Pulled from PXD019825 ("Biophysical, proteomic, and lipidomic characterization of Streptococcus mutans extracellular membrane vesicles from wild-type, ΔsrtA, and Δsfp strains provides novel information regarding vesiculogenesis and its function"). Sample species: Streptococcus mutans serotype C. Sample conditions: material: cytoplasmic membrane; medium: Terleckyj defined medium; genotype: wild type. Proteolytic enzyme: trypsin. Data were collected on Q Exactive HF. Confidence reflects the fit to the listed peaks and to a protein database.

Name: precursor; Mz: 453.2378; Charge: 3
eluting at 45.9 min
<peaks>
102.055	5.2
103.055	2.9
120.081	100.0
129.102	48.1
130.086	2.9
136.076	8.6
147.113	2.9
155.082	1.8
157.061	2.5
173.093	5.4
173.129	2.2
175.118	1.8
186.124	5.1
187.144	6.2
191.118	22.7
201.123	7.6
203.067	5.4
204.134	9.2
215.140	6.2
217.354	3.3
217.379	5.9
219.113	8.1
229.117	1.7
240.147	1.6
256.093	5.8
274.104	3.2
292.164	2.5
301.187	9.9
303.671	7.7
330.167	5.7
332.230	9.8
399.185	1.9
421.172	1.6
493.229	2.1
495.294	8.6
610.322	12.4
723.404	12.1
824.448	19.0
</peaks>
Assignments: 120.081: Imm-F, 129.102: y1-H2O, 130.086: y1-NH3, 136.076: Imm-Y, 147.113: y1, 186.124: y2-H2O, 187.144: internal IT-CO, 191.118: a2, 201.123: internal DI-CO, 203.067: internal SD, 204.134: y2, 215.140: internal IT, 219.113: b2, 229.117: internal DI, 256.093: internal ASD-H2O, 274.104: internal ASD, 292.164: internal YK, 330.167: internal DIT, 332.230: y3, 421.172: b4, 493.229: internal TLDY, 495.294: y4, 610.322: y5, 723.404: y6, 824.448: y7
Peptide matches:
- FASDITLDYKGK (confidence 99%)
PTMs: none
Elemental formula: C62H96N14O20
Mass error: -0.7 ppm
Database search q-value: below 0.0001
From protein: Phosphocarrier protein HPr (ptsH, P45596)
Taxon: Streptococcus mutans
Observed mass: 1356.692 Da